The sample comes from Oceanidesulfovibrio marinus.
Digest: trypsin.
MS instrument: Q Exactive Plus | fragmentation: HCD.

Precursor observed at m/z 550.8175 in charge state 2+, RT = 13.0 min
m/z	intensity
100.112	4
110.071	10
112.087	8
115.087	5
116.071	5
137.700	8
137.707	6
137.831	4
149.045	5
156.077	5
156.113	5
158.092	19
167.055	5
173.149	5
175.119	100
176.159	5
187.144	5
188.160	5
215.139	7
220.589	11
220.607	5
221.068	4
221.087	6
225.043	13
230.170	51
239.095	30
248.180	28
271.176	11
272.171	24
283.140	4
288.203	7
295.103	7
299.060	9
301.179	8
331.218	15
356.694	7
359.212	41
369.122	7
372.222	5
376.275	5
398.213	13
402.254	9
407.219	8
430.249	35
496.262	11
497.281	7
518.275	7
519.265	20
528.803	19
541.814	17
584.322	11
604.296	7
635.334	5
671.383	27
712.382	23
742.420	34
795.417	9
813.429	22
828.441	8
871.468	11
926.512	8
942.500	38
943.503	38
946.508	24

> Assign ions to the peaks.
ion	m/z
y1	175.119
whole tag	230.170
b1	359.212
b2	430.249
y7	742.420
y6	671.383
b5	712.382
b6	813.429
y1-NH3	158.092
p-H2O^2	541.814
a1	331.218
b4	584.322
y2-NH3	271.176
b6-H2O	795.417
a2	402.254
b7	926.512
Imm-R-NH3	112.087
y2	288.203
internal TL	215.139
y3-NH3	372.222
internal TL-CO	187.144
internal PGQ	283.140

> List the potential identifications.
(tmt)-EAPGQTLR
Assignment confidence: confident, 99%

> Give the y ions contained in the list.
y1, y2, y6 and y7.

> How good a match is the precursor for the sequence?
Error in ppm: +1.4 (calculated m/z 550.8167).